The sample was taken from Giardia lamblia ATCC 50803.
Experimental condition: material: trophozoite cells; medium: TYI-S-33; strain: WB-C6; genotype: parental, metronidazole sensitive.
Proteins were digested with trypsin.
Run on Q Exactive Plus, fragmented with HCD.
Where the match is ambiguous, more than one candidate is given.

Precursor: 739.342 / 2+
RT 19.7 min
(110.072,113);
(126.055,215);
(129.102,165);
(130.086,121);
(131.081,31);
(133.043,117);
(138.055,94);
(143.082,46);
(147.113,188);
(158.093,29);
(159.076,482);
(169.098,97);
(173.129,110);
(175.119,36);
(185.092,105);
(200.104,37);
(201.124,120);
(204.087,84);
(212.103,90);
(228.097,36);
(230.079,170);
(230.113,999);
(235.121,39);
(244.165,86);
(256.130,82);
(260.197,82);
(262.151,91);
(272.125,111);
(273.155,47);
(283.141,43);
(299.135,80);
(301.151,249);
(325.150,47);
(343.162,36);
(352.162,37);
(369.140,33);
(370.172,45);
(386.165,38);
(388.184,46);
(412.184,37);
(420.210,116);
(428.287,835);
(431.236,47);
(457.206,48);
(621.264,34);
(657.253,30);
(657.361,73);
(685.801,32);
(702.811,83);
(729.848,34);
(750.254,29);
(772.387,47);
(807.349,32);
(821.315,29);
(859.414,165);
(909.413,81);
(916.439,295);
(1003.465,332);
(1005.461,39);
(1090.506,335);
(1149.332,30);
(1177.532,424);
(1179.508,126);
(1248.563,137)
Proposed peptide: TGAASSSGSDNDPALK (prob. 99%)
Theoretical neutral mass: 1476.6692 Da; Explained intensity: 69%; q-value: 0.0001; Stretches of unproven order: T1-G2, N11-D12, P13-A14
Peak identities: 147.113 y(1), 260.197 y(2), 428.287 y(4), 657.361 y(6), 772.387 y(7), 859.414 y(8), 916.439 y(9), 1003.465 y(10), 1090.506 y(11), 1177.532 y(12), 1248.563 y(13), 159.076 b(2), 230.113 b(3), 301.151 b(4), 388.184 b(5), 129.102 y(1)-18, 130.086 y(1)-17, 212.103 b(3)-18, 283.141 b(4)-18, 370.172 b(5)-18, 457.206 b(6)-18, 131.081 a(2), 273.155 a(4), 143.082 internal AA, 169.098 internal PA, 200.104 internal GAA, 230.079 internal DN